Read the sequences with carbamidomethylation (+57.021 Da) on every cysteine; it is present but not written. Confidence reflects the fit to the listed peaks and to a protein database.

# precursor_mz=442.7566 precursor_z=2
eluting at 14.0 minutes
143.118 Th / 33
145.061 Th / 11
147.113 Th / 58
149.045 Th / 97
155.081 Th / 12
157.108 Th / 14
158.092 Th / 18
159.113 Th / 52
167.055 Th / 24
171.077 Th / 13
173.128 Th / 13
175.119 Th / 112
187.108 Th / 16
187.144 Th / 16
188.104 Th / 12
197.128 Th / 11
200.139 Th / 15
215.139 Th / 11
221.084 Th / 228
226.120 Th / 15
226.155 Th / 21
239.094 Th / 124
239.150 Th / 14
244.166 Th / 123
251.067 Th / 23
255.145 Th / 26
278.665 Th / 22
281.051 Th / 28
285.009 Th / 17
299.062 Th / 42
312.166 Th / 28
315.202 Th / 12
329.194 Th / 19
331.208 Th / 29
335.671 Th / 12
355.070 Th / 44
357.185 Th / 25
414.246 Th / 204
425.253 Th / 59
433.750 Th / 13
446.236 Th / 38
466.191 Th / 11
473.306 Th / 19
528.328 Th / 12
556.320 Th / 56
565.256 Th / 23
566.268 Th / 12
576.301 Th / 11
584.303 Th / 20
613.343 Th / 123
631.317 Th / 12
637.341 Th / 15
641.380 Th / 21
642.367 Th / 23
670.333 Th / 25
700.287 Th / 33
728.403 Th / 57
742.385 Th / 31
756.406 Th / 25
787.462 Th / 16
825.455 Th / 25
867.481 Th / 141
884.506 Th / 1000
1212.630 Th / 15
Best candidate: RSAQLGPR
Estimated probability: 98%
Elemental formula: C36H65N15O11
Error: -0.2 ppm
Intensity explained: 46%
Backbone bonds with an ion: 5 of 7
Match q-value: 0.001
Observed mass: 883.499 Da
Labelled peaks:
- y1-H2O, 157.108
- y1-NH3, 158.092
- y1, 175.119
- y2-NH3, 255.145
- b5++, 278.665
- y3-NH3, 312.166
- y3, 329.194
- y4-NH3, 425.253
- precursor-H2O++, 433.750
- a5, 528.328
- b5, 556.320
- b6, 613.343
- y6, 641.380
- y7, 728.403
- precursor, 884.506

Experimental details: organism=Homo sapiens. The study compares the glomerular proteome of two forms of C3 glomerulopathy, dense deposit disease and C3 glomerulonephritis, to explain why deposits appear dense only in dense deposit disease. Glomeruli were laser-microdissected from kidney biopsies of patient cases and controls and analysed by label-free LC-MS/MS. Conditions of this sample: material: laser-microdissected glomeruli (FFPE kidney biopsy); clinical group: C3 glomerulonephritis. Protease used: trypsin.